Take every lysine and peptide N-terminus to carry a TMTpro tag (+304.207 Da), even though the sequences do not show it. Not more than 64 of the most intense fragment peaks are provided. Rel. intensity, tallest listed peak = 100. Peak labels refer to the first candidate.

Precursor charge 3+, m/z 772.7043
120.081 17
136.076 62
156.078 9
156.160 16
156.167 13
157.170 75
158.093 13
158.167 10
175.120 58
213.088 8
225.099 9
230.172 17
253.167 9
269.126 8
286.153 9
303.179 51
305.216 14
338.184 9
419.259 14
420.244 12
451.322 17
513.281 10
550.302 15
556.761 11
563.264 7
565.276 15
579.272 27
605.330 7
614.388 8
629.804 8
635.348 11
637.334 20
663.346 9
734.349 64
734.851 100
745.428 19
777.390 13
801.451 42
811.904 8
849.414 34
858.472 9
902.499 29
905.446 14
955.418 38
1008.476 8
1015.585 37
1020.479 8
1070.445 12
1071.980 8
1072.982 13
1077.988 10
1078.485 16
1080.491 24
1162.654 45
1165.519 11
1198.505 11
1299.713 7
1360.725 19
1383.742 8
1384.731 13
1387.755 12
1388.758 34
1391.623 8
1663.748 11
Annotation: 175.120: y1 +R; 303.179: y2 +Q; 563.264: y4 +ME; 955.418: y7 +FNM; 1070.445: y8 +D; 1198.505: y9 +Q; 734.349: y11(2+) +LR; 419.259: b1 +N; 550.302: b2 +M; 637.334: b3 +S; 849.414: b5 +PD; 811.904: b11(2+); 158.093: y1-NH3; 286.153: y2-NH3; 513.281: internal-DLRQ; 120.081: F immonium; 305.216: intact tag; 734.851: y11(2+) iso1
Suggested sequence: NMSPDLRQDFNMMEQR (prob. 99%)
Calculated mass: 2315.0781 Da | Error: +5.6 ppm | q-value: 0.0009 | Source protein: Gamma-adducin (Add3, Q9QYB5) | Taxon: Mus musculus | Measured neutral mass: 2315.091 Da

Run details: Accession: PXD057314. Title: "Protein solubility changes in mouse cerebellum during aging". Source organism: Mus musculus. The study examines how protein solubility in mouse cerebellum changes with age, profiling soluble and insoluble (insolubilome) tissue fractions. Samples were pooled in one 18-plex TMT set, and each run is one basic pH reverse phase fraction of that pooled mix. Proteolytic enzyme: trypsin. MS/MS on Orbitrap Exploris 480, fragmentation by HCD.